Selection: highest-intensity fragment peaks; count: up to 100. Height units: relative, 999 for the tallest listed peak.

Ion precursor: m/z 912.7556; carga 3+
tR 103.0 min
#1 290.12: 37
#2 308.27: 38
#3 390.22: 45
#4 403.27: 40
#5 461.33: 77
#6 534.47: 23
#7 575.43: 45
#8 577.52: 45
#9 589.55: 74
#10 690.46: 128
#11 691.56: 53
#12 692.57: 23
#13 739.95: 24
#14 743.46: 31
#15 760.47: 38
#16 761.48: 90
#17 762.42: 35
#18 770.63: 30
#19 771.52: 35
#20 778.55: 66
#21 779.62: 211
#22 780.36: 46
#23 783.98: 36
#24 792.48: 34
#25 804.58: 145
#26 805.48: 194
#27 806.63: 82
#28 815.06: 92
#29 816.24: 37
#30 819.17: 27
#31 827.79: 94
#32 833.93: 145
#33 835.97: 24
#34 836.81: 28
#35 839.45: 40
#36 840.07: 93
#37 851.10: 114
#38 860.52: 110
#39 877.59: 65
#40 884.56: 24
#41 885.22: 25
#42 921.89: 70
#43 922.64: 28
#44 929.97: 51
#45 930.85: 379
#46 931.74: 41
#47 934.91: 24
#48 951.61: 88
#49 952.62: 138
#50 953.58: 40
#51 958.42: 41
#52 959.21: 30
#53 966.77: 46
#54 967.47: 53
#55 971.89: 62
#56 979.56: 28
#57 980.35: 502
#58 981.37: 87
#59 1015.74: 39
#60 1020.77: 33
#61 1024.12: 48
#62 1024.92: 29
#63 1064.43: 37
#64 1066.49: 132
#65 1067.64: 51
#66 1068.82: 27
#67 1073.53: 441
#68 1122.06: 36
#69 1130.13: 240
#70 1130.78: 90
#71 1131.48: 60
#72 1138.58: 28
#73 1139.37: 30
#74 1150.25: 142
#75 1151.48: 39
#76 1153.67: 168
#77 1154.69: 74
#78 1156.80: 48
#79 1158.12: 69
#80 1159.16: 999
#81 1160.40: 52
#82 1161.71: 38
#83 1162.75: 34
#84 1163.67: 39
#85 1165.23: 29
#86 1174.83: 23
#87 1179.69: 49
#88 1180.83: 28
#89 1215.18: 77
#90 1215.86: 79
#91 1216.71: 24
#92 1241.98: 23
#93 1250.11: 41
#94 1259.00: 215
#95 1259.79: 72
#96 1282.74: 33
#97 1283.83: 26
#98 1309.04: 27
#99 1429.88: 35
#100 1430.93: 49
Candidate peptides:
1) GYSLGNWVC[Carbamidomethyl]AAKFESN[Deamidated]FNTQATNR: uncertain
2) GYSLGNWVC[Carbamidomethyl]AAKFESNFN[Deamidated]TQATNR: outside chance
These differ only in where the modification sits.
Peak identities, taking the likeliest candidate: b3 (308.27); y4 (461.33); y5 (589.55); y6 (690.46); y6 M+1 (691.56); b7-H2O (760.47); b7-NH3 (761.48); b7-NH3 M+1 (762.42); b7 (778.55); y13++ (779.62); b14++ (792.48); y7 (804.58); y14++ (815.06); b15++ (835.97); b8-NH3 (860.52); b8 (877.59); y16++ (930.85); y8 (951.61); y17++ (980.35); b18++ (1024.12); y9 (1066.49); y9 M+1 (1067.64); b20++ (1138.58); y10 (1153.67); y10 M+1 (1154.69); b11 (1179.69); b11 M+1 (1180.83); y21++ (1215.18); y22++ (1259.00); y11 (1282.74); y11 M+1 (1283.83); y12 (1429.88)

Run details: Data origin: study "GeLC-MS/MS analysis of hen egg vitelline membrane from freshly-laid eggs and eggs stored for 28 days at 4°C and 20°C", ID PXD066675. The material is from Gallus gallus. The sample: strain: Lohmann Tradition laying hens; material: egg vitelline membrane; time: 0 days (freshly laid); treatment: none (freshly laid). Digest: trypsin. The data come from LTQ Orbitrap Velos. Fragment tolerance: 0.5 m/z.